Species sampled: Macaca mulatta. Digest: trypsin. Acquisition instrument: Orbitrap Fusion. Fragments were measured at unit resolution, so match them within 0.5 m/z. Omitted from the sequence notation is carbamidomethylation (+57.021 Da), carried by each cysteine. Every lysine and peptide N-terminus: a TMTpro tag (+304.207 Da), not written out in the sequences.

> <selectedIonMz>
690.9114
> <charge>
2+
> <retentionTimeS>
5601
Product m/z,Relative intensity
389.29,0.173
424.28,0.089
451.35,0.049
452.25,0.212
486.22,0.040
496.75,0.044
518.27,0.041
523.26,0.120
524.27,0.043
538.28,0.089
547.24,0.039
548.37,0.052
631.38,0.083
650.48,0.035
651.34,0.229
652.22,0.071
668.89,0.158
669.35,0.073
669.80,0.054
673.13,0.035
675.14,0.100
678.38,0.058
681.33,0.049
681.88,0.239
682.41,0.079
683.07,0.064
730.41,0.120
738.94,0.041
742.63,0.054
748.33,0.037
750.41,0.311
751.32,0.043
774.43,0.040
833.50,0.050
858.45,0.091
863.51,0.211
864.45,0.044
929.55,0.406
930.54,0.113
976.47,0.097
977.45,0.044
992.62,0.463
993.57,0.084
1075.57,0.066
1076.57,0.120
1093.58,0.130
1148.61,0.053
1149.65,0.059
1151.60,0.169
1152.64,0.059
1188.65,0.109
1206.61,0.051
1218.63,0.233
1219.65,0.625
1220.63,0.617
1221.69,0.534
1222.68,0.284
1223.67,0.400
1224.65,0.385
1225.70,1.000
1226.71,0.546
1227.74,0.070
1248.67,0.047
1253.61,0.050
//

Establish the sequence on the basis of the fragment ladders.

Since the precursor at m/z 690.9114 has charge 2+, its neutral mass is 1379.808 Da.

y ladder (C-terminus first), start = water + proton (19.018):
y 389.29: +370.27 = residues left unassigned
y 518.27: +128.98 = E
y 631.38: +113.11 = L/I
y 730.41: +99.03 = V
y 858.45: +128.04 = Q
y 929.55: +71.10 = A
What remains between the final y ion and the whole peptide (MH+)? 451.27 = F with the terminal +304.21

Take a proton (1.007) as the start and read the b series from the N-terminus:
b1 452.25: +451.24 = F with the terminal +304.21
b2 523.26: +71.01 = A
b3 651.34: +128.08 = Q
b4 750.41: +99.07 = V
b5 863.51: +113.10 = L/I
b6 992.62: +129.11 = E
b7 1093.58: +100.96 = T
b8 1206.61: +113.03 = L/I
Subtracting water and the last b ion from MH+: 156.19 = R

The peptide comes out as FAQVLETLR, calculated mass 1379.810 Da. The ladders do not distinguish L from I.

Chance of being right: 99%
Matched peaks:
ion	m/z
y(3)	389.29
a(1)	424.28
b(1)	452.25
y(4)	518.27
b(2)	523.26
b(2)+i	524.27
y(5)	631.38
b(3)	651.34
b(3)+i	652.22
p-H2O²⁺	681.88
y(6)	730.41
b(4)	750.41
b(4)+i	751.32
y(7)	858.45
b(5)	863.51
b(5)+i	864.45
y(8)	929.55
y(8)+i	930.54
b(6)	992.62
b(6)+i	993.57
b(7)-H2O	1075.57
b(7)-NH3	1076.57
b(7)	1093.58
b(8)-H2O	1188.65
b(8)	1206.61